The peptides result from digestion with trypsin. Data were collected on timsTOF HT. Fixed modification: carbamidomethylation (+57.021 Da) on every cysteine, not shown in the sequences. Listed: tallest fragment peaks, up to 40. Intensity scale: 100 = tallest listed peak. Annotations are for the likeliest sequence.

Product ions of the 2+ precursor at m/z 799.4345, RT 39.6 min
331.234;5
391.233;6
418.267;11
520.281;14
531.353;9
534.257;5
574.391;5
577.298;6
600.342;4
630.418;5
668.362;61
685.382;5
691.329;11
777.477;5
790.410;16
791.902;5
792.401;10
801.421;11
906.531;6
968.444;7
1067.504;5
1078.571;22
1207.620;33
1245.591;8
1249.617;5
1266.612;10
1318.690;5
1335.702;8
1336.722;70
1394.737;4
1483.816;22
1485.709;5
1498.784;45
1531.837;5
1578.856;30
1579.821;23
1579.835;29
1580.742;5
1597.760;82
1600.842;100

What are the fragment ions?
y3 at 331.234, y4 at 418.267, y5 at 531.353, y6 at 630.418, y7 at 777.477, y8 at 906.531, y10 at 1078.571, y11 at 1207.620, y12 at 1335.702, y12 2+ at 668.362, y13 at 1498.784, b3 at 391.233, b4 at 520.281, b5 at 577.298, b8 at 968.444, b9 at 1067.504, b9 2+ at 534.257, y12-NH3 at 1318.690, b11-H2O at 1249.617

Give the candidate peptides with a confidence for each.
  VYKEGDEFVISALK 0.99

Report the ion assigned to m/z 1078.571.
m/z 1078.571, ion y10, the last 10 residues (GDEFVISALK), charge 1+.

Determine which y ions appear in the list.
y3, y4, y5, y6, y7, y8, y10, y11, y12 and y13.